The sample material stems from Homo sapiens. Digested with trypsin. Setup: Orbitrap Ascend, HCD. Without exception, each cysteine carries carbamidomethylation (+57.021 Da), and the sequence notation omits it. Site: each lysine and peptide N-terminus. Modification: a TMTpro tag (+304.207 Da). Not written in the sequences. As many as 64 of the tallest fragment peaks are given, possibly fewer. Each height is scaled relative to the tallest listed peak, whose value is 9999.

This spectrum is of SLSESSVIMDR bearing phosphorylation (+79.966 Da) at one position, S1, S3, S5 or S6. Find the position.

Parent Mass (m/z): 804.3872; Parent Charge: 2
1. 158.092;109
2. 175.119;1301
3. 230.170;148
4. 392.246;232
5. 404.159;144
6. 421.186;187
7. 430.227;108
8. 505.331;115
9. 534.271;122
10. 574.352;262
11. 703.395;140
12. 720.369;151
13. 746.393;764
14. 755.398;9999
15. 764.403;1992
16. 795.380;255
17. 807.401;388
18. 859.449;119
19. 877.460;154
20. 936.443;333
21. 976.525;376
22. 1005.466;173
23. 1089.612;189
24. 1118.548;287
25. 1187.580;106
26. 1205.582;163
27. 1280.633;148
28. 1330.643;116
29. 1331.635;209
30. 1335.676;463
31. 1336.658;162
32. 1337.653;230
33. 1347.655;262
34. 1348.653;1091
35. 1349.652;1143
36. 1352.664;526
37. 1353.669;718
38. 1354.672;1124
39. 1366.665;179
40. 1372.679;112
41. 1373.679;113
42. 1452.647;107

The modification resides on S3; written in full, SLS(+79.97)ESSVIMDR. Checked against b1 at 392.246 and b2 at 505.331: S3 fits, no fit for S1. On the basis of y7 at 807.401 and y8 at 936.443, the site that fits is S3, not S5. Agreement with y6 at 720.369, y7 at 807.401 and y8 at 936.443 is found for S3 but not for S6.

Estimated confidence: very strong
Identified fragments: [(755.398, "precursor-H3PO4^2"), (175.119, "y1"), (1335.676, "b10-H3PO4"), (807.401, "y7"), (976.525, "b7-H3PO4"), (936.443, "y8"), (1118.548, "y10-H3PO4"), (574.352, "b3-H3PO4"), (795.380, "precursor-H2O^2"), (392.246, "b1"), (1089.612, "b8-H3PO4"), (421.186, "y3"), (1005.466, "y9-H3PO4"), (877.460, "b6-H3PO4"), (720.369, "y6"), (404.159, "y3-NH3"), (703.395, "b4-H3PO4"), (534.271, "y4"), (505.331, "b2"), (158.092, "y1-NH3"), (1187.580, "b8")]